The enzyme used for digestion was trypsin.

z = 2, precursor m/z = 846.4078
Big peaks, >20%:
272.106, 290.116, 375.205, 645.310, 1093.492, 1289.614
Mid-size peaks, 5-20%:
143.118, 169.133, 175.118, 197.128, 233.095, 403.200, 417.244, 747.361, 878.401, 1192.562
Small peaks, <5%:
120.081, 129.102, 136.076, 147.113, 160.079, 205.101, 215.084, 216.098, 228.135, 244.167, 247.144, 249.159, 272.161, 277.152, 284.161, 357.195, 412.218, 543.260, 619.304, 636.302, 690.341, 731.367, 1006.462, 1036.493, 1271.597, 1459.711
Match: MTGIPVSQMGASDIER
Probability correct: 99%
Mods: none | Formula: C69H118N20O25S2 | Intensity explained: 90% | Cleavages seen: 12 of 15 | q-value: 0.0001 | Stretches of unproven order: M1-T2, S12-D13, I14-E15
Identified fragments:
- 169.133: internal-PV-CO
- 175.118: y1
- 197.128: internal-PV
- 205.101: a2
- 215.084: b2-H2O
- 216.098: internal-SQ
- 233.095: b2
- 272.106: b3-H2O
- 272.161: internal-TGI
- 284.161: internal-PVS
- 290.116: b3
- 375.205: a4
- 403.200: b4
- 412.218: internal-PVSQ
- 417.244: y3
- 543.260: internal-PVSQM
- 619.304: y5
- 636.302: y12-H2O(2+)
- 645.310: y12(2+)
- 690.341: y6
- 747.361: y7
- 878.401: y8
- 1006.462: y9
- 1093.492: y10
- 1192.562: y11
- 1271.597: y12-H2O
- 1289.614: y12
- 1459.711: y14